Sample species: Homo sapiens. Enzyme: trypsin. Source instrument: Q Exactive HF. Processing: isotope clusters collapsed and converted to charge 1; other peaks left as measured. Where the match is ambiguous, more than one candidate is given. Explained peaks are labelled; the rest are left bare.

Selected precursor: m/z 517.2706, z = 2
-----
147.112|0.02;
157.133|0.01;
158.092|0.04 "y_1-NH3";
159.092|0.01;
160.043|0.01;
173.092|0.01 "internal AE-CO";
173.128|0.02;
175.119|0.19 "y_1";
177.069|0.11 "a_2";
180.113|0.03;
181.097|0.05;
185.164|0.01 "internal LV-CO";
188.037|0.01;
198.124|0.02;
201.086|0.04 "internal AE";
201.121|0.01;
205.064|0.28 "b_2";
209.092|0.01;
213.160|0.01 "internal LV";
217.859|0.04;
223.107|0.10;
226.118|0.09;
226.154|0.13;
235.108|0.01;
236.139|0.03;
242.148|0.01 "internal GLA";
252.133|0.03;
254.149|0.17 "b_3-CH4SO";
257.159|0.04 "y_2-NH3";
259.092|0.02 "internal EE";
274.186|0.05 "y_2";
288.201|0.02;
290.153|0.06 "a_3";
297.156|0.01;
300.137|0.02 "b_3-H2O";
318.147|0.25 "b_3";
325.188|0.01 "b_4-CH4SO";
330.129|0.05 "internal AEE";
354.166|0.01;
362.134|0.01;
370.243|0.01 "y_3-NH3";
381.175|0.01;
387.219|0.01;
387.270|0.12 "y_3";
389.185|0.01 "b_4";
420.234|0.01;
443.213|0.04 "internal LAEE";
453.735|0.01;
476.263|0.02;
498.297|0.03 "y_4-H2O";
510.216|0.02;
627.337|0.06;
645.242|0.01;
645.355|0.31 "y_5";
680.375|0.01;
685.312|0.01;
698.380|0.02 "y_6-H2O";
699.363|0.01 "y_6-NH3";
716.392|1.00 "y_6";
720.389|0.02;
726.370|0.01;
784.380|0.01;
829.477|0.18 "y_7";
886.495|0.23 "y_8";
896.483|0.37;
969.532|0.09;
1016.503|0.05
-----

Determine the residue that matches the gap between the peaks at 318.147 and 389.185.
Spacing 71.038 -> alanine (A), residue mass 71.037.

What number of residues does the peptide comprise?
Residue count: 9.

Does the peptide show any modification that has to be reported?
Yes, as follows: oxidation on M1.

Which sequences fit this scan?
M[Oxidation]GLAEELVR (firm)

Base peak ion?
m/z 716.392 is y_6: the last 6 residues (AEELVR), charge 1+.